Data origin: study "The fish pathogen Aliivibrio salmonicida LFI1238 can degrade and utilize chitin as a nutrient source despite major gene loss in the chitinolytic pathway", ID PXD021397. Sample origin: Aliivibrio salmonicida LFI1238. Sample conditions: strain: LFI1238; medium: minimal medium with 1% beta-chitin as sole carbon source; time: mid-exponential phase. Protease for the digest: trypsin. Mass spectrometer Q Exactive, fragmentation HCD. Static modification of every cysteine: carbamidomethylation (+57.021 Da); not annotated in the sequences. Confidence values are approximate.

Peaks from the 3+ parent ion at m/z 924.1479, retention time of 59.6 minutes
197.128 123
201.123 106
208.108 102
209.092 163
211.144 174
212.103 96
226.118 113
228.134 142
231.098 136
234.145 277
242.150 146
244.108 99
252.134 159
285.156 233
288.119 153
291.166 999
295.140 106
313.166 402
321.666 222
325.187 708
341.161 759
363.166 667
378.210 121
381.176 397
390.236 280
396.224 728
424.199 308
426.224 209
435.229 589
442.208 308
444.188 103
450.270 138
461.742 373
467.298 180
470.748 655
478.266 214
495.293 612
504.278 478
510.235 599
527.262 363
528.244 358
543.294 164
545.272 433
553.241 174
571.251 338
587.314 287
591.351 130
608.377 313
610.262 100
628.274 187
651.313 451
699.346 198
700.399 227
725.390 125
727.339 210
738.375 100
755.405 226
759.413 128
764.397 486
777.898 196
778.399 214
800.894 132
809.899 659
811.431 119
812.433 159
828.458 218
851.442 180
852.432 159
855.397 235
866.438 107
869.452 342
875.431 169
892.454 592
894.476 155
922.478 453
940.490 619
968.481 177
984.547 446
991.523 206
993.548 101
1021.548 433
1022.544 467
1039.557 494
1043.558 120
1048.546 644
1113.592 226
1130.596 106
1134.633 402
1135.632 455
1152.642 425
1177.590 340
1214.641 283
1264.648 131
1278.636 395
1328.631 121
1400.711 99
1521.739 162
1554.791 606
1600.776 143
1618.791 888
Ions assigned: 234.145 y2; 291.166 y3; 390.236 y4; 504.278 y5; 651.313 y6; 764.397 y7; 892.454 y8; 991.523 y9; 1048.546 y10; 1177.590 y11; 1278.636 y12; 1521.739 y14; 1618.791 y15; 809.899 y15++; 866.438 y16++; 1113.592 y21++; 226.118 b2; 545.272 b5; 755.405 b7; 869.452 b8; 940.490 b9; 1039.557 b10; 1152.642 b11; 587.314 y6-CH4SO; 700.399 y7-CH4SO; 828.458 y8-CH4SO; 875.431 y8-NH3; 984.547 y10-CH4SO; 1214.641 y12-CH4SO; 1400.711 y13-CH4SO; 1554.791 y15-CH4SO; 1600.776 y15-H2O; 777.898 y15-CH4SO++; 800.894 y15-H2O++; 1264.648 y24-NH3++; 208.108 b2-H2O; 209.092 b2-NH3; 381.176 b4-NH3; 527.262 b5-H2O; 528.244 b5-NH3; 738.375 b7-NH3; 851.442 b8-H2O; 852.432 b8-NH3; 922.478 b9-H2O; 1021.548 b10-H2O; 1134.633 b11-H2O; 211.144 int PL; 228.134 int LN; 231.098 int TE; 242.150 int QL; 244.108 int GW; 285.156 int NAV; 288.119 int TEG; 325.187 int PLN; 341.161 int PGW; 396.224 int PLNA; 442.208 int PGWT; 495.293 int PLNAV; 571.251 int PGWTE; 608.377 int PLNAVI; 628.274 int PGWTEG; 778.399 y15-CH4SO++ M+1; 1022.544 b10-H2O M+1; 1135.632 b11-H2O M+1
Potential peptides:
- QPATFPLNAVIPGWTEGVQLM(+15.99)NVGSK, probability 99%
PTMs: oxidation on M21 | Mass error: +2.1 ppm | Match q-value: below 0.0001 | From protein: Peptidyl-prolyl cis-trans isomerase (fkpA, B6EPR0) | Location: 197-222 | Measured neutral mass: 2769.422 Da | Stretches of unproven order: Q1-P2, A3-F5, P6-L7, G13-W14, S25-K26